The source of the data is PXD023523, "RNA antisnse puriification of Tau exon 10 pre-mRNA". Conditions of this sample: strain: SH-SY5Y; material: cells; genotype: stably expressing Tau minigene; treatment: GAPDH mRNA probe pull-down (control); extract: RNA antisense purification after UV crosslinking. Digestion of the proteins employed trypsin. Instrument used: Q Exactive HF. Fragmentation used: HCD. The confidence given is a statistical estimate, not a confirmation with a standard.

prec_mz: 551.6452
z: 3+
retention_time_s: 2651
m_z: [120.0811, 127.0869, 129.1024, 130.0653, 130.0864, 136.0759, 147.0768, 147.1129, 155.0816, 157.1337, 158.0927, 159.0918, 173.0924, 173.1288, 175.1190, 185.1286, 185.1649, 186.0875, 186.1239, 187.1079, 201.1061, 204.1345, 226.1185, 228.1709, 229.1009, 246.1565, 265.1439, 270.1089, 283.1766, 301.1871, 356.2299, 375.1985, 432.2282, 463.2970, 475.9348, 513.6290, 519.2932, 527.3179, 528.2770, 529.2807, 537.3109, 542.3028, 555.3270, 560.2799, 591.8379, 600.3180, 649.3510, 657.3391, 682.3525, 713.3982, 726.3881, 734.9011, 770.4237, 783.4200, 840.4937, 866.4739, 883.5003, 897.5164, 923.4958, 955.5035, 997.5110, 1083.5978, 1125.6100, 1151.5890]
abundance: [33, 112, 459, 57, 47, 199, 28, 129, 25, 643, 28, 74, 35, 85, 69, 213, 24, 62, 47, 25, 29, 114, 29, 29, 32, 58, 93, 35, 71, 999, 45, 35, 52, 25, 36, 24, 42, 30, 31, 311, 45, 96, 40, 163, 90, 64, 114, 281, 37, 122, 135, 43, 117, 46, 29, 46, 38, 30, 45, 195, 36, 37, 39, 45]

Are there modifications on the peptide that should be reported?
Yes. What should be reported: carbamylation on K3.

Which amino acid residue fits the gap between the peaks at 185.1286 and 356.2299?
Observed 171.1013, residue mass 171.1008, matched to lysine (K) with carbamylation.

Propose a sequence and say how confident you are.
ALK[Carbamyl]DVKGQIGAPMPGK
Certainty: highly likely

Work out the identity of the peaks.
127.0869 is int. PG-CO, 129.1024 is y1-H2O, 130.0864 is y1-NH3, 147.1129 is y1, 155.0816 is int. PG, 157.1337 is a2, 158.0927 is int. GQ-CO, 185.1286 is b2, 186.0875 is int. GQ, 186.1239 is y2-H2O, 187.1079 is y2-NH3, 201.1061 is int. PM-CO, 204.1345 is y2, 226.1185 is int. GAP, 228.1709 is int. VK, 229.1009 is int. PM, 265.1439 is y5 2+, 283.1766 is y3-H2O, 301.1871 is y3, 356.2299 is b3, 432.2282 is y4, 529.2807 is y5, 542.3028 is y11 2+, 591.8379 is y12 2+, 600.3180 is y6, 649.3510 is y13 2+, 657.3391 is y7, 726.3881 is y14-NH3 2+, 734.9011 is y14 2+, 770.4237 is y8, 866.4739 is b8-NH3, 883.5003 is b8, 955.5035 is y10, 1083.5978 is y11

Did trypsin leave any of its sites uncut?
Missed cleavage count: 1; located after K6.

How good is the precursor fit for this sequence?
Against the calculated m/z of 551.6433, the error is +3.5 ppm.

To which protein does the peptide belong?
Pyruvate carboxylase, mitochondrial (PC, P11498), residues 1104 to 1119.